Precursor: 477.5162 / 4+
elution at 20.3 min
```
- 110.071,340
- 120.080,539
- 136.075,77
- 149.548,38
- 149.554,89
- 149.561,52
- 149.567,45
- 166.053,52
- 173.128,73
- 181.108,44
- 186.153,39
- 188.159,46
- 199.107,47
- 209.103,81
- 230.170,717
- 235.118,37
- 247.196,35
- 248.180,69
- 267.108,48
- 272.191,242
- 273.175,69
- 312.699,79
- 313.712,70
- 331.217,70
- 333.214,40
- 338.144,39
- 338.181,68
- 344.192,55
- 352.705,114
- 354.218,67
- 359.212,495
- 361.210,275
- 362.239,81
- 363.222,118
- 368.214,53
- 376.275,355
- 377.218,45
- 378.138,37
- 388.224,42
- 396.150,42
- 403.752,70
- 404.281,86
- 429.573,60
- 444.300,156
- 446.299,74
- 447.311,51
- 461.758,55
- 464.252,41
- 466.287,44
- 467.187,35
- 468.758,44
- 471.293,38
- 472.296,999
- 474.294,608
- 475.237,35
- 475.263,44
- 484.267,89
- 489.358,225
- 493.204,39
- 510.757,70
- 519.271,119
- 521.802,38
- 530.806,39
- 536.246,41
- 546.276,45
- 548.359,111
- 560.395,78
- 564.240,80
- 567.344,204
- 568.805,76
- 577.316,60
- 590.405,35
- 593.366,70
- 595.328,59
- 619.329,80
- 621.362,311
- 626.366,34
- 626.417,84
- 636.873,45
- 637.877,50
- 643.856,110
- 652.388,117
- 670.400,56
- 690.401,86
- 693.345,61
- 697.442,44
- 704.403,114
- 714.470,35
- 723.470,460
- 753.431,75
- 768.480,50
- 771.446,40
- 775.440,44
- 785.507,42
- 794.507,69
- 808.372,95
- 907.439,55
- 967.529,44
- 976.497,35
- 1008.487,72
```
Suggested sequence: (tmt)-MLFPEEHAPHLK(tmt)
Match probability: 0.90
Modifications: a TMT 6/10/11-plex tag on the N-terminus and a TMT 6/10/11-plex tag on K12
Intensity explained: 45%
Backbone bonds with an ion: 11 of 11
Protein: RNA recognition motif-containing protein (CTHT_0033710, G0S5V0)
Position in protein: 1-12
Residues whose order the peaks leave open: none
Marked peaks: 230.170 is whole tag, 474.294 is b2, 120.080 is Imm-F, 723.470 is y4, 376.275 is y1, 110.071 is Imm-H, 621.362 is b3, 361.210 is b1, 489.358 is y2, 643.856 is y9 2+, 626.417 is y3, 362.239 is y4 2+, 564.240 is internal PEEHA, 446.299 is a2, 593.366 is a3, 313.712 is y3 2+, 794.507 is y5, 429.573 is y9 3+, 595.328 is y8 2+, 466.287 is y6 2+, 396.150 is internal EEH, 333.214 is a1, 338.144 is internal EHA, 530.806 is y7 2+, 493.204 is internal PEEH, 521.802 is y7-H2O 2+, 378.138 is internal EEH-H2O, 976.497 is b6, 467.187 is internal EEHA

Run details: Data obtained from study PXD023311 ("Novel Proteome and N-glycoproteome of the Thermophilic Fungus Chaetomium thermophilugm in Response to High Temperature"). The biological source of the sample is Thermochaetoides thermophila. Proteins were subjected to digestion with trypsin. Mass spectrometer: Q Exactive Plus. Fragmentation method: HCD.